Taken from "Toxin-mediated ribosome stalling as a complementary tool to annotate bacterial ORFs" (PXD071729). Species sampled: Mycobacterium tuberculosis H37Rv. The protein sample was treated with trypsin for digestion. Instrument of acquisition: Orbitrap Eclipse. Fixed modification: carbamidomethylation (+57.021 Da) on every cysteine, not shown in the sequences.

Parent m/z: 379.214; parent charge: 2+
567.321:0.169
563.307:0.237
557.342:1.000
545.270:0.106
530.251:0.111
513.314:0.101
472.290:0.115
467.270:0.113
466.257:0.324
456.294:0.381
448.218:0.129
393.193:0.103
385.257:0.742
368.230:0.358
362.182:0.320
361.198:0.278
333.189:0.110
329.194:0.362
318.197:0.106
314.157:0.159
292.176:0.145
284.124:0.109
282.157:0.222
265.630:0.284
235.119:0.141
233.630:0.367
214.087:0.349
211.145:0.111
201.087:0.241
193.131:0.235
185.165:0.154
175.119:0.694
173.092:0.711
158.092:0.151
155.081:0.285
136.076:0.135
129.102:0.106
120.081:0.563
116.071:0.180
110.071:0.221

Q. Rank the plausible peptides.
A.
- AETAPLR (probable, 95%)

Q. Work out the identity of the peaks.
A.
- y1-NH3, 158.09
- a2, 173.09
- y1, 175.12
- b2, 201.09
- internal PL, 211.15
- b3-H2O, 284.12
- y3-NH3, 368.23
- y3, 385.26
- y4, 456.29
- y5, 557.34

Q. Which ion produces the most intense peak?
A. m/z 557.342 represents y5, namely the last 5 residues (TAPLR), charge 1+.

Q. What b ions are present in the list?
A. b2.

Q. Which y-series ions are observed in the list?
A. y1, y3, y4 and y5.

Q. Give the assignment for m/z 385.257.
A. That peak, m/z 385.257, is y3: the last 3 residues (PLR), charge 1+.